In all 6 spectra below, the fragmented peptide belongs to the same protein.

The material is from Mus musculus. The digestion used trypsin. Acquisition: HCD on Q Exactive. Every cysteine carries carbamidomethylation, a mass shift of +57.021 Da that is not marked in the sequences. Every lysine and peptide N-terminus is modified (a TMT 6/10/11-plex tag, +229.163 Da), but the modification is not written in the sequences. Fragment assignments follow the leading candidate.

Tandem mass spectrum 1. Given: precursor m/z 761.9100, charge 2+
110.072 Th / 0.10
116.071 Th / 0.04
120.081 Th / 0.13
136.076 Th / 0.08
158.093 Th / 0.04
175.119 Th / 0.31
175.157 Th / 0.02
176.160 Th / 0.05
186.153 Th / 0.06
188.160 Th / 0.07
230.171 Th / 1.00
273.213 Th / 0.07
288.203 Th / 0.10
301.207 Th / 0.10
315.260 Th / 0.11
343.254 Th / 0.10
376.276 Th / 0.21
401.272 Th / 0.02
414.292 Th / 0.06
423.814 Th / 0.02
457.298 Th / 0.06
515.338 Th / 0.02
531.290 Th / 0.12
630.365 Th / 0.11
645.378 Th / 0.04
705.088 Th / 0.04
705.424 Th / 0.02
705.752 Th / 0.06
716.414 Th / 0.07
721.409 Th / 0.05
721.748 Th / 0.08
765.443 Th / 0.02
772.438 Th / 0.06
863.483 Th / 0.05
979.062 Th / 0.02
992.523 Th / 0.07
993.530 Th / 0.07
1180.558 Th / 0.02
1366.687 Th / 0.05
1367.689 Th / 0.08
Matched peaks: {"y1": 175.12, "y4": 531.29, "y10": 1180.56, "b1": 343.25, "b2": 457.30, "b4": 645.38, "b5": 716.41, "b6": 863.48, "b7": 992.52, "y1-NH3": 158.09, "a1": 315.26, "imm F": 120.08, "whole tag": 230.17, "b7 isotope": 993.53}
Likeliest peptide: INTSAFELNER (prob. 0.99)

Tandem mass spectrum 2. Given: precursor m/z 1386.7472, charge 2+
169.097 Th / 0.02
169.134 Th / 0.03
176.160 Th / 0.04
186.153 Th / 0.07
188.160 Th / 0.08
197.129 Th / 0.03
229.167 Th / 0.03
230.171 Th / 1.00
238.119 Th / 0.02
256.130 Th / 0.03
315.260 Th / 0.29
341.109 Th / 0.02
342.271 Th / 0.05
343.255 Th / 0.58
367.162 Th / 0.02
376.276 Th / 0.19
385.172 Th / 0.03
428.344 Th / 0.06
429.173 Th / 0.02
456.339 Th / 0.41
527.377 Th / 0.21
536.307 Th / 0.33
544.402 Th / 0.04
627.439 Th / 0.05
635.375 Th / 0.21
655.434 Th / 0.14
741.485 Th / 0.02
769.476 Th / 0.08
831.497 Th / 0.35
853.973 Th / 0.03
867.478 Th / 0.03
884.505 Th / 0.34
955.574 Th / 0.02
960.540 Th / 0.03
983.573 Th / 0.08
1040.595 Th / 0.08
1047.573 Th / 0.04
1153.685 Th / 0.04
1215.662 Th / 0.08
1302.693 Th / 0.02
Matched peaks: {"y1": 376.28, "y2": 536.31, "y3": 635.38, "y5": 831.50, "y6": 960.54, "y7": 1047.57, "y9": 1215.66, "y10": 1302.69, "b1": 343.26, "b2": 456.34, "b3": 527.38, "b4": 655.43, "b5": 769.48, "b6": 884.51, "b7": 983.57, "b8": 1040.60, "b9": 1153.69, "b6-NH3": 867.48, "a1": 315.26, "a2": 428.34, "a4": 627.44, "a5": 741.49, "a7": 955.57, "PA internal": 169.10, "PV-CO internal": 169.13, "PV internal": 197.13, "SPA-H2O internal": 238.12, "SPA internal": 256.13, "PASE internal": 385.17, "AQND internal": 429.17, "whole tag": 230.17}
Likeliest peptide: IIAQNDVGLSETSPASEPVVCK (prob. 0.99)

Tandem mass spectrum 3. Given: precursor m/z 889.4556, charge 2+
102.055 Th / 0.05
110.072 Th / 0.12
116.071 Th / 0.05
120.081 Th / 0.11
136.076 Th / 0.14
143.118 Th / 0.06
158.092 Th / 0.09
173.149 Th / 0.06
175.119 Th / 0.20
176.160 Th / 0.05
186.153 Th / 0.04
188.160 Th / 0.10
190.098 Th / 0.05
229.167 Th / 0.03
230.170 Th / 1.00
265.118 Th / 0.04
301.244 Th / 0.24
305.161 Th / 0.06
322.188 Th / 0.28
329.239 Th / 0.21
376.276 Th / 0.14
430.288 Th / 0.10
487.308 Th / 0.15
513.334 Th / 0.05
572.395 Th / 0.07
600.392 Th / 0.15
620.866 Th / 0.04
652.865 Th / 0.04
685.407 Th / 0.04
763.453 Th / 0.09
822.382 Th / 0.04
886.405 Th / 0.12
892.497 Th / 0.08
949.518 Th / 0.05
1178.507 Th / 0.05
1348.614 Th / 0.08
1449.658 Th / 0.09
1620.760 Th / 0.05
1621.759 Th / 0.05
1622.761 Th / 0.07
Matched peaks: {"y1": 175.12, "y2": 322.19, "y7": 886.41, "y9": 1178.51, "y11": 1348.61, "y12": 1449.66, "b1": 329.24, "b2": 430.29, "b3": 487.31, "b4": 600.39, "b5": 763.45, "b6": 892.50, "b7": 949.52, "y1-NH3": 158.09, "y2-NH3": 305.16, "a1": 301.24, "a4": 572.40, "TY internal": 265.12, "imm E": 102.06, "imm F": 120.08, "imm Y": 136.08, "whole tag": 230.17}
Likeliest peptide: VTGLYEGNTYEFR (prob. 0.99)

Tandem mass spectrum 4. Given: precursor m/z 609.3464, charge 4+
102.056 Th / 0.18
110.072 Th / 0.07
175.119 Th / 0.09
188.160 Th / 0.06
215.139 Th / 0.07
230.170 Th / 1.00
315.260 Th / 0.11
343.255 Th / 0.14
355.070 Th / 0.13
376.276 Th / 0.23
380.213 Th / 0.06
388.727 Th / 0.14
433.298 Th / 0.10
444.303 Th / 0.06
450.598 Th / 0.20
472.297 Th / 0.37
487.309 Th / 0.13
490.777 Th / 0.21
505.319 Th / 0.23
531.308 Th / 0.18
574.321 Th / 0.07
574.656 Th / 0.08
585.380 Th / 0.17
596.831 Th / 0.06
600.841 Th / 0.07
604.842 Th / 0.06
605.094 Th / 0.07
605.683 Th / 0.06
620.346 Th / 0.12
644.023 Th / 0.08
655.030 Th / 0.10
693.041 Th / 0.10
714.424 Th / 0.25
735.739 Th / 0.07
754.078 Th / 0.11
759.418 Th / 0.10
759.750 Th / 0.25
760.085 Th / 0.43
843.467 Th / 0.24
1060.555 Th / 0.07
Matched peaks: {"y1": 376.28, "y2": 505.32, "y3": 620.35, "y4++": 388.73, "y7+++": 450.60, "y9+++": 531.31, "y10+++": 574.32, "y12+++": 655.03, "b1": 343.26, "b2": 472.30, "b3": 585.38, "b4": 714.42, "b5": 843.47, "b11+++": 605.68, "b12+++": 644.02, "y2-H2O": 487.31, "y4-NH3": 759.42, "y4-NH3++": 380.21, "a1": 315.26, "a2": 444.30, "parent-H2O++++": 604.84, "parent-NH3++++": 605.09, "imm E": 102.06, "whole tag": 230.17, "y10+++ isotope": 574.66}
Likeliest peptide: LEIEELEKSERDEK (prob. 0.99)

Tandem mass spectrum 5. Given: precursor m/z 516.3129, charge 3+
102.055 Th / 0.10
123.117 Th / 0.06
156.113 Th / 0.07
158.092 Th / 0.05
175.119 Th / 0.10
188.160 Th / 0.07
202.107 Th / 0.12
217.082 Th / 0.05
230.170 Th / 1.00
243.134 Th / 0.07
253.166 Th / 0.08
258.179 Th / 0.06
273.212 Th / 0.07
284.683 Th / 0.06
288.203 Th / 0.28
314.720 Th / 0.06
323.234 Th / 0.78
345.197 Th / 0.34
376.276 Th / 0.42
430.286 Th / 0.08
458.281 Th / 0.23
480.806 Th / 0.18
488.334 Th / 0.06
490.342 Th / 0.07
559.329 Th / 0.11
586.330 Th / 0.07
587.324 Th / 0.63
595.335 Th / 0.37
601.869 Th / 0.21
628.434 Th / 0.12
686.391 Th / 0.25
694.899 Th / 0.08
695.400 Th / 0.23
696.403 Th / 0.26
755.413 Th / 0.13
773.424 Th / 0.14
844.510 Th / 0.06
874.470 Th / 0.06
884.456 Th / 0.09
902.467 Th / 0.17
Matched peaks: {"y1": 376.28, "y3++": 323.23, "y6++": 480.81, "y8++": 601.87, "b1": 345.20, "b2": 458.28, "b3": 587.32, "b4": 686.39, "b5": 773.42, "b6": 902.47, "b8++": 586.33, "y2-NH3++": 258.18, "y3-NH3": 628.43, "y3-NH3++": 314.72, "y5-NH3": 844.51, "b5-H2O": 755.41, "b6-H2O": 884.46, "a2": 430.29, "a3": 559.33, "a6": 874.47, "SE internal": 217.08, "LE internal": 243.13, "imm E": 102.06, "whole tag": 230.17}
Likeliest peptide: DLEVSEIRK (prob. 0.99)

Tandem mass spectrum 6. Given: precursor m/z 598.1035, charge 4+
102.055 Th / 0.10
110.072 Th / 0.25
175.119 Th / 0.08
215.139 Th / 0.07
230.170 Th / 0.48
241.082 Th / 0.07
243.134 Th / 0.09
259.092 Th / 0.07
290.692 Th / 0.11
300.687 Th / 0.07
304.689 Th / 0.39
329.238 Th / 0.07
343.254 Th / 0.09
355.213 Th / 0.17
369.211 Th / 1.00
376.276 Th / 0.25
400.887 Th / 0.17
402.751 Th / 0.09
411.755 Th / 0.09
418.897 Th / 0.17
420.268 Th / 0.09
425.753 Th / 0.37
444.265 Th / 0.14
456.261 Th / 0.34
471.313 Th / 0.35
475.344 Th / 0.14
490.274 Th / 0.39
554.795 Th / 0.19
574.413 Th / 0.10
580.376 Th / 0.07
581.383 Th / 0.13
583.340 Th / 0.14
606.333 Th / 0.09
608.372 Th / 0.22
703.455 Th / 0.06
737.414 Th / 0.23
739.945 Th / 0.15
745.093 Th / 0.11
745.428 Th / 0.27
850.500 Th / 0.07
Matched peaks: {"y1": 376.28, "y2": 475.34, "y3": 574.41, "y4": 703.46, "y6++": 581.38, "y9++": 739.95, "b1": 329.24, "b2": 444.27, "b3++": 300.69, "b6++": 456.26, "b3-NH3": 583.34, "imm E": 102.06, "whole tag": 230.17}
Likeliest peptide: VDRPVDTSETKEVVK (prob. 0.99)

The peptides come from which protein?
Titin (Ttn, A2ASS6).